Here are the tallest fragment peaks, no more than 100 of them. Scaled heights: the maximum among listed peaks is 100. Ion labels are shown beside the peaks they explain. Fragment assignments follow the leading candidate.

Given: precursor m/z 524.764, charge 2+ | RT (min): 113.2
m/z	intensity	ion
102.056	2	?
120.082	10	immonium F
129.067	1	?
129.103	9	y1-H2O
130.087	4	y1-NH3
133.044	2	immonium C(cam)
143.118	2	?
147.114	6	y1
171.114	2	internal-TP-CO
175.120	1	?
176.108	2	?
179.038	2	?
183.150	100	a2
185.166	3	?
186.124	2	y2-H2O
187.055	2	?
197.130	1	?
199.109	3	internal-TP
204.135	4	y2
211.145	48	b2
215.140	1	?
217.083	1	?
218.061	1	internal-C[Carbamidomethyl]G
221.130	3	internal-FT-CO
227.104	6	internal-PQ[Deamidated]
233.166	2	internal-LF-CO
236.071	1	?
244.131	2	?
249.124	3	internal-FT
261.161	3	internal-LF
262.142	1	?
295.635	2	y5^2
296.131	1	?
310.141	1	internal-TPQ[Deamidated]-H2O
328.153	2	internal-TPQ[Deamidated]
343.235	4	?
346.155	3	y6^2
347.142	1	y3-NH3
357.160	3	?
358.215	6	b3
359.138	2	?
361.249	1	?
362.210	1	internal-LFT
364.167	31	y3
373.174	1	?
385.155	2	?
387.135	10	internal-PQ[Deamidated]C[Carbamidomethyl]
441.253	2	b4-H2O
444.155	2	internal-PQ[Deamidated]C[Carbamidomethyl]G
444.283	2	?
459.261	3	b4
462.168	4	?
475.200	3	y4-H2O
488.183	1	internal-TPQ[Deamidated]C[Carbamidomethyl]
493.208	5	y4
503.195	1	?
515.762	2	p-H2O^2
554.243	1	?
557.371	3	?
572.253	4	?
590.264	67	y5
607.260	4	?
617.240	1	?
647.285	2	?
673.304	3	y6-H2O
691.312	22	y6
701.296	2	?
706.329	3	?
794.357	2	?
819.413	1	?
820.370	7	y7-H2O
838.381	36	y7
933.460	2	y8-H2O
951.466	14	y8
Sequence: PLFTPQ[Deamidated]C[Carbamidomethyl]GK, confident, 99%
Modified residues: deamidation on Q6 and carbamidomethylation on C7
Chemical formula: C47H73N11O14S
Calculated monoisotopic mass: 1047.5059 Da
Bond coverage: 8 of 8
Order taken from the database: none

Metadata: Sampled organism(s): Homo sapiens. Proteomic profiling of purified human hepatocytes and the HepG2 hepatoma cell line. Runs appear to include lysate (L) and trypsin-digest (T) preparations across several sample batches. Sample details: method: Q Exactive, LC-MS/MS. Dissociation method: HCD.